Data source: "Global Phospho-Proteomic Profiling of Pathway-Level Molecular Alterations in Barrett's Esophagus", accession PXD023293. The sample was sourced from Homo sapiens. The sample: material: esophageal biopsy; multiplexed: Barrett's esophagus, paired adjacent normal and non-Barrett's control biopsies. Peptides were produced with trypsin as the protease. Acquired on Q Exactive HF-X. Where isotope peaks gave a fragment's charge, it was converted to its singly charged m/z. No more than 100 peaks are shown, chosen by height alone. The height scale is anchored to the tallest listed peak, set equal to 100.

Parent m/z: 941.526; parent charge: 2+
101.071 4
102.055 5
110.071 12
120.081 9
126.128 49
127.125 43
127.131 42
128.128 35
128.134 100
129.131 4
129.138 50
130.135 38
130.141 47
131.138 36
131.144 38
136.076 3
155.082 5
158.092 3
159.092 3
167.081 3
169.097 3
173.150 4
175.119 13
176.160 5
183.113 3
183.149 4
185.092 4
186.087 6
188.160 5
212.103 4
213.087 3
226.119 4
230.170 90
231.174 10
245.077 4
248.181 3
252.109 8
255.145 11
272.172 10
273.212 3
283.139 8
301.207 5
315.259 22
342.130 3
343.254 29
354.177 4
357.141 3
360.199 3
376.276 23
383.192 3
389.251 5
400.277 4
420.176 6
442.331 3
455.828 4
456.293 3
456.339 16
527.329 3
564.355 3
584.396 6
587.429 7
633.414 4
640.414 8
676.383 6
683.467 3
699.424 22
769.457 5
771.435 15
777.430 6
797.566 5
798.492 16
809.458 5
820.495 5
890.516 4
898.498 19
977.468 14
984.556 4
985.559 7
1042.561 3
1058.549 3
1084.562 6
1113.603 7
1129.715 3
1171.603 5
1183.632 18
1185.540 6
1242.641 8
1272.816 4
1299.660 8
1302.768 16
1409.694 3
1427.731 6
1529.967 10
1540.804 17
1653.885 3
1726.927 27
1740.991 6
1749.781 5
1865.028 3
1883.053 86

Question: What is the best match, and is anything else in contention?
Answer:
  (tmt)-ILQDVADEEIAALPR, probability 0.99

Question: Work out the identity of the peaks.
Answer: 101.071 [imm. Q], 102.055 [imm. E], 126.128 [reporter ion], 127.125 [reporter ion], 127.131 [reporter ion], 128.128 [reporter ion], 128.134 [reporter ion], 129.131 [reporter ion], 129.138 [reporter ion], 130.135 [reporter ion], 130.141 [reporter ion], 131.138 [reporter ion], 131.144 [reporter ion], 158.092 [y_1-17], 175.119 [y_1], 230.170 [whole tag], 231.174 [whole tag+i], 255.145 [y_2-17], 272.172 [y_2], 315.259 [a_1], 343.254 [b_1], 456.293 [y_4], 456.339 [b_2], 527.329 [y_5], 584.396 [b_3], 640.414 [y_6], 699.424 [b_4], 769.457 [y_7], 798.492 [b_5], 898.498 [y_8], 984.556 [b_7], 1084.562 [y_10], 1113.603 [b_8], 1183.632 [y_11], 1242.641 [b_9], 1409.694 [y_13-17]

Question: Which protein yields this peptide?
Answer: Small ribosomal subunit protein uS14m (MRPS14, O60783), residues 66 to 80.